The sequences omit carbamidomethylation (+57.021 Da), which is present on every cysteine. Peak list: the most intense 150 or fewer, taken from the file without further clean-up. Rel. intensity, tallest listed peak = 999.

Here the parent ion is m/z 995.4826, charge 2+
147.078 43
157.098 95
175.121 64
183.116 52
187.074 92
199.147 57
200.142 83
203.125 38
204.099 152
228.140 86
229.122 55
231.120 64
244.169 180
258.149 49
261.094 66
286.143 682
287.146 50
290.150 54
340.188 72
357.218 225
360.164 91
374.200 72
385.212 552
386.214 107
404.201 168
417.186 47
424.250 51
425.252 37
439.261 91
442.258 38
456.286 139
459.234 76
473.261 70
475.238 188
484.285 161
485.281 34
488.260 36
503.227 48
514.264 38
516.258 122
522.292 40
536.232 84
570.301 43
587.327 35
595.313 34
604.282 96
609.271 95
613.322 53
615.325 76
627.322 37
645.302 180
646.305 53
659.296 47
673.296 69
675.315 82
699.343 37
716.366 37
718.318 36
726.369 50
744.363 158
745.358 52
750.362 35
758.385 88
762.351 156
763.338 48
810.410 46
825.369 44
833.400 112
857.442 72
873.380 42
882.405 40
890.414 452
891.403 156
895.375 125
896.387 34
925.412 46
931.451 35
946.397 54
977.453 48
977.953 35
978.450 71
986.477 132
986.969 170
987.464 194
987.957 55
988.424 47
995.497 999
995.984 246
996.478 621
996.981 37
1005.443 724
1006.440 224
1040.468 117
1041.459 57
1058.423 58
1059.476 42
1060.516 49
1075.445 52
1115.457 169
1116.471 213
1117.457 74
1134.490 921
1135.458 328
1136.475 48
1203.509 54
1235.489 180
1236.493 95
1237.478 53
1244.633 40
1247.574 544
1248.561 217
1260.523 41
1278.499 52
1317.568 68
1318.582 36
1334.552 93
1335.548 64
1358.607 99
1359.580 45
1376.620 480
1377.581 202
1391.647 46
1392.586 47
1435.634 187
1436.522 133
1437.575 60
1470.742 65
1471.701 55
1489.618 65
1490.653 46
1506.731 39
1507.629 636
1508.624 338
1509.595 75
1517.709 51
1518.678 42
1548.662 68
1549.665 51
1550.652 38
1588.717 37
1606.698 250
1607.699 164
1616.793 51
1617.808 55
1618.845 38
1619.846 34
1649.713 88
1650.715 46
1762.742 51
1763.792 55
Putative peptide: QVLTLTVCECLHGSGCR (fairly high)
Mods: only the fixed ones; Formula: C80H136N26O27S3; Theoretical neutral mass: 1988.9230 Da; Share of listed intensity explained: 8%; Bond coverage: 11 of 16; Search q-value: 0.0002; Source protein: Desmoglein-2 (DSG2, Q14126); Protein's organism: Homo sapiens; Observed mass: 1988.951 Da
Peak labels:
1235.489 y10
986.477 precursor-H2O^2
1236.493 y10+i
1334.552 y11
1649.713 y14
228.140 b2
536.232 y5
200.142 a2
673.296 y6
1548.662 y13
1335.548 y11+i
175.121 y1
1058.423 y9-NH3
946.397 y8
1075.445 y9
1549.665 y13+i
424.250 b4-H2O
1650.715 y14+i
825.369 y14^2
931.451 y16^2

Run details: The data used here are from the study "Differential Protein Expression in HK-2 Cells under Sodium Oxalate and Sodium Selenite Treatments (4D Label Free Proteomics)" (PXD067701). Organism of origin: Homo sapiens. Recorded for this sample: strain: HK-2; material: cells. Digested with trypsin. Instrument and fragmentation method: Q Exactive, HCD.